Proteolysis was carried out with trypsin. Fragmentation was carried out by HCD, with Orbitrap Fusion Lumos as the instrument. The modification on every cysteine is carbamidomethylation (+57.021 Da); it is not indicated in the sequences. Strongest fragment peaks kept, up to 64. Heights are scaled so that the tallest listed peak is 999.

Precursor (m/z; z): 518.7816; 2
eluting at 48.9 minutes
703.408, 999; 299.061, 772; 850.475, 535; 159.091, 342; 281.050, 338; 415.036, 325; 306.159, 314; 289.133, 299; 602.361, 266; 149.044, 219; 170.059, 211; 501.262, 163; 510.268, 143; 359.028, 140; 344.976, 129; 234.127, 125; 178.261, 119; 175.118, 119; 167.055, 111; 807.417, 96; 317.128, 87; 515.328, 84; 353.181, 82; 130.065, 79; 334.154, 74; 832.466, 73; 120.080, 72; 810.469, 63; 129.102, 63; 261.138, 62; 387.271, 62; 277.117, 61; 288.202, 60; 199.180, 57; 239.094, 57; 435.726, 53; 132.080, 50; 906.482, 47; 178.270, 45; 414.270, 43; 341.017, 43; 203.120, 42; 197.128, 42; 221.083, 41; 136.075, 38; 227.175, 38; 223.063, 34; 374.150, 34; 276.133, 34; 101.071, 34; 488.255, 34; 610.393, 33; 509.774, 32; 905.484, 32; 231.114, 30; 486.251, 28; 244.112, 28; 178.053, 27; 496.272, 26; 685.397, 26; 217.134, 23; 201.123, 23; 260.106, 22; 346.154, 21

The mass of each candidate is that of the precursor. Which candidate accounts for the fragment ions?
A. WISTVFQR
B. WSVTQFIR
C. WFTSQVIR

C fits best. Number of matched b and y ions: 3 for A, 3 for B and 8 for C.

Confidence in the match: almost certain, 99%
Peak assignments:
175.12  y1
288.20  y2
387.27  y3
515.33  y4
602.36  y5
703.41  y6
850.48  y7
334.15  b2
685.40  y6-H2O
832.47  y7-H2O
306.16  a2
509.77  prec-H2O^2
510.27  prec-NH3^2
101.07  immonium Q
120.08  immonium F
159.09  immonium W